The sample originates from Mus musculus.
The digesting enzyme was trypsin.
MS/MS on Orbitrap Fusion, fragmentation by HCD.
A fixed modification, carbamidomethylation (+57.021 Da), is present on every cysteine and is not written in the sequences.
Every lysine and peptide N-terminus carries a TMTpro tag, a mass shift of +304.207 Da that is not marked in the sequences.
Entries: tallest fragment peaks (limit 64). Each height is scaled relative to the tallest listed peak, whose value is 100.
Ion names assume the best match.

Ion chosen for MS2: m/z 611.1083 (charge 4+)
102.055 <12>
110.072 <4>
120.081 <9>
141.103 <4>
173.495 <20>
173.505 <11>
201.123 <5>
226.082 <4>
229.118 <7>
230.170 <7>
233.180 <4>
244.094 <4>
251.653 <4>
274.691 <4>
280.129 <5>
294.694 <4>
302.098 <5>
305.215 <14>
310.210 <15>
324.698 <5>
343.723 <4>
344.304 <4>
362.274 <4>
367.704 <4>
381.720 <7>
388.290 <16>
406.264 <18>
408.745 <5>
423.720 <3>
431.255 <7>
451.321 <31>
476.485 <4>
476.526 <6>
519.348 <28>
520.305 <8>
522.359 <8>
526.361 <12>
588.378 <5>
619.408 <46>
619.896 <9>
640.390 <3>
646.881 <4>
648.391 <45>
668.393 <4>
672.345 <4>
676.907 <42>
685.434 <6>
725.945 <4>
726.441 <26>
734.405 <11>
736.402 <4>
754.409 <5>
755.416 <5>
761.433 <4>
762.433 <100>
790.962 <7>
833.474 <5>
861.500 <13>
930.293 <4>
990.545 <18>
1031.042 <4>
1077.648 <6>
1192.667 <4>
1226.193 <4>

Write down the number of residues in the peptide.
It has 14 residues.

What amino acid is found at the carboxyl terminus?
Lysine, written K.

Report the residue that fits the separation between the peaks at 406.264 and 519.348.
The residue matching the gap of 113.084 is leucine or isoleucine (L/I), residue mass 113.084.

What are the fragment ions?
- 451.321: y1+ +K
- 522.359: y2+ +A
- 619.408: y3+ +P
- 310.210: y3++
- 526.361: y4++ +K
- 676.907: y7++ +N(deam)GE
- 726.441: y8++ +V
- 790.962: y9++ +E
- 406.264: b1+ +T
- 519.348: b2+ +L
- 648.391: b3+ +E
- 762.433: b4+ +N
- 861.500: b5+ +V
- 990.545: b6+ +E
- 668.393: y7-NH3++
- 201.123: internal VE-CO
- 226.082: internal EN-H2O
- 229.118: internal VE
- 244.094: internal EN
- 302.098: internal N(deam)GE
- 734.405: internal N(deam)GEK
- 102.055: imm. E
- 305.215: tag ion

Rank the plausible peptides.
TLENVEVN(deam)GEKPAK (fairly high, 85%)

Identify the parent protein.
Peptidyl-prolyl cis-trans isomerase D (Ppid, Q9CR16), residues 161 to 174.

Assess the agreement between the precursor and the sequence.
Theoretical m/z 611.1071; mass error +1.9 ppm.

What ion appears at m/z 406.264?
m/z 406.264 is assigned as b1+, that is, the first residue (T), charge 1+.